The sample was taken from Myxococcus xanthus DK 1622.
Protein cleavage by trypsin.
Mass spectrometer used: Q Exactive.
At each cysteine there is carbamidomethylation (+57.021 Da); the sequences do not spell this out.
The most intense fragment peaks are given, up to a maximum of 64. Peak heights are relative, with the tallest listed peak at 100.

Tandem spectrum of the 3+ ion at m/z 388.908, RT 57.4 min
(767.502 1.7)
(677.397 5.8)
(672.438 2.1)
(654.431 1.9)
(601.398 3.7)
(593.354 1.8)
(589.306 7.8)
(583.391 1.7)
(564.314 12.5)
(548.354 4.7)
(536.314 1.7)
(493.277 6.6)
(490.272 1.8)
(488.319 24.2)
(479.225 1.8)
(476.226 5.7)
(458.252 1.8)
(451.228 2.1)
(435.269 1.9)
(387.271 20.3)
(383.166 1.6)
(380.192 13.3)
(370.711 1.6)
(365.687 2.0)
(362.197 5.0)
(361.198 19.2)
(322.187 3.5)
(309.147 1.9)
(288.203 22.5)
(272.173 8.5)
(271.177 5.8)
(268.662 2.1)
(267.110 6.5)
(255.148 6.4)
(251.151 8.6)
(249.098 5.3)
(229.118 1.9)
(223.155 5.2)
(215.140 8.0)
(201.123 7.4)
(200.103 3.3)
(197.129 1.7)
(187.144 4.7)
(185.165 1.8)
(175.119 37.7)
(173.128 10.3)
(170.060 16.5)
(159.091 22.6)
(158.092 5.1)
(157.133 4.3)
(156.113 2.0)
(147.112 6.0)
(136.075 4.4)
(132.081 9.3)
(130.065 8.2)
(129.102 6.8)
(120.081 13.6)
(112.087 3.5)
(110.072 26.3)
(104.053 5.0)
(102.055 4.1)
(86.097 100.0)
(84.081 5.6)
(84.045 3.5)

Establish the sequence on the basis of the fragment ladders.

The precursor ion (m/z 388.908, charge 3+) has a neutral mass of 1163.702 Da.

The y ladder begins at 19.018 (water plus a proton) and is read from the C-terminus:
y1 175.119: +156.101 = R
y2 288.203: +113.084 = L/I
y3 387.271: +99.068 = V
y4 488.319: +101.048 = T
y5 601.398: +113.079 = L/I
y6 672.438: +71.040 = A
The gap from the last y ion to the whole peptide (MH+) is 492.27, which corresponds to residues left unassigned

b series, read from the N-terminus, starting from a proton (1.007):
b? 380.192: +379.185 = residues left unassigned
b? 493.277: +113.085 = L/I
b? 564.314: +71.037 = A
b? 677.397: +113.083 = L/I

The steps fix [379.185 Da]LALTVLR, where a mass stands for residues that they leave open. Each L may be isoleucine.

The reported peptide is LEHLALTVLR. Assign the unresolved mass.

LEH weighs 379.186, for the gap of 379.185.
Total: 1163.703 Da calculated, 1163.702 Da from the precursor.

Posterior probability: 99%
Peak assignments: 175.119 = y1, 288.203 = y2, 387.271 = y3, 488.319 = y4, 601.398 = y5, 672.438 = y6, 380.192 = b3, 493.277 = b4, 564.314 = b5, 677.397 = b6, 158.092 = y1-NH3, 271.177 = y2-NH3, 583.391 = y5-H2O, 654.431 = y6-H2O, 215.140 = a2, 173.128 = int. TV-CO, 201.123 = int. TV, 223.155 = int. HL-CO, 249.098 = int. EH-H2O, 251.151 = int. HL, 267.110 = int. EH, 322.187 = int. HLA, 435.269 = int. HLAL, 451.228 = int. EHLA, 84.045 = imm. E-H2O, 86.097 = imm. L/I, 102.055 = imm. E, 110.072 = imm. H, 112.087 = imm. R-NH3